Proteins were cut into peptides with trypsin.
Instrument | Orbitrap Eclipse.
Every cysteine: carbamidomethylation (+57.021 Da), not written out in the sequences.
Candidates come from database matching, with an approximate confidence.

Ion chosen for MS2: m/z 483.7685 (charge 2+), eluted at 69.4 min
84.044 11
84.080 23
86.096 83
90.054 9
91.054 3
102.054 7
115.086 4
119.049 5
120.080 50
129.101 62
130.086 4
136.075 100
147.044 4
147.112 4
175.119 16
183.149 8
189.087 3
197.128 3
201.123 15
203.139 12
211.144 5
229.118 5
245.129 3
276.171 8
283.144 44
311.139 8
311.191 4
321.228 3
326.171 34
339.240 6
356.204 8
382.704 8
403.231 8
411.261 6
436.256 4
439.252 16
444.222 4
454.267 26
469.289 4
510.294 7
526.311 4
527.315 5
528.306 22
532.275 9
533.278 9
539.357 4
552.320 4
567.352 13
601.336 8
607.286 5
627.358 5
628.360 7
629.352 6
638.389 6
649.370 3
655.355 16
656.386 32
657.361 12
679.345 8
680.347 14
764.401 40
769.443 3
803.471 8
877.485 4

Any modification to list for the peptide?
No, none to report.

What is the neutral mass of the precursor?
Computed: 965.522 Da. Method: (m/z − 1.00728) × 2.

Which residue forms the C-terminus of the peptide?
That is alanine (A).

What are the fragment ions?
90.054 = y1, 203.139 = y2, 528.306 = y5, 656.386 = y6, 803.471 = y7, 311.139 = b2, 649.370 = b5, 764.401 = b6, 382.704 = b6(2+), 877.485 = b7, 439.252 = b7(2+), 510.294 = y5-H2O, 638.389 = y6-H2O, 283.144 = a2, 183.149 = internal PL-CO, 201.123 = internal LD-CO, 211.144 = internal PL, 229.118 = internal LD, 276.171 = internal FK, 326.171 = internal PLD, 339.240 = internal KPL, 454.267 = internal KPLD, 84.080 = imm(K-NH3), 86.096 = imm(L/I), 120.080 = imm(F), 136.075 = imm(Y)

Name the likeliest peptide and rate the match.
YFKPLDLA
Conf.: secure, 99%
Other contenders: none found

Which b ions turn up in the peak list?
b2, b5, b6 and b7.

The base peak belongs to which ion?
The peak at m/z 136.075 belongs to imm(Y), i.e. the immonium ion of tyrosine.

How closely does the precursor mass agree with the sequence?
Referenced to the computed m/z of 483.7684, the error is +0.2 ppm.